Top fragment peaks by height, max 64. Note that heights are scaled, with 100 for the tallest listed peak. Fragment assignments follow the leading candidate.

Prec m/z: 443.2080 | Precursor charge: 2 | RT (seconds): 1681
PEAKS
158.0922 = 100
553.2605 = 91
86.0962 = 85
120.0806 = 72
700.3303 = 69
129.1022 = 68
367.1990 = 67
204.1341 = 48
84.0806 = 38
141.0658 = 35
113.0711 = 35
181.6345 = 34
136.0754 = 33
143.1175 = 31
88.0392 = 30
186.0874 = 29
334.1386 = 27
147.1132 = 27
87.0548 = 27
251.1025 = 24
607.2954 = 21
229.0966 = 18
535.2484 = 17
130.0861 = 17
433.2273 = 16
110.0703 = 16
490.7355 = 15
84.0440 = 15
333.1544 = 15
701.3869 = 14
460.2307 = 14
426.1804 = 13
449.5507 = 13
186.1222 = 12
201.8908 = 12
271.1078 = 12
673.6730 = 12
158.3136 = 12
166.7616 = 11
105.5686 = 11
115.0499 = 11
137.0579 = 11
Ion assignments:
  147.1132 y1
  204.1341 y2
  367.1990 y3
  553.2605 y5
  700.3303 y6
  186.0874 b2
  333.1544 b3
  129.1022 y1-H2O
  130.0861 y1-NH3
  186.1222 y2-H2O
  535.2484 y5-H2O
  87.0548 a1
  158.0922 a2
  334.1386 internal FGE
  84.0440 imm. E-H2O
  84.0806 imm. K-NH3
  120.0806 imm. F
  136.0754 imm. Y
What it could be:
* NAFGEYGK | 0.99
Modifications: none
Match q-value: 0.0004
Protein match: Polyadenylate-binding protein 2 (PAB2, P42731)
Residues the ladder does not order: N1-A2, G4-E5

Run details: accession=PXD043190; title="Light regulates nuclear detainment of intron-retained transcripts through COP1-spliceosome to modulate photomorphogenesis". The specimen is from Arabidopsis thaliana. Conditions of this sample: genotype: DCS2 overexpression (YFP tag); treatment: immunoprecipitation bait DCS2 (YFP tag). Protein digestion was performed with trypsin. Note that the data were acquired on Orbitrap Fusion with HCD fragmentation.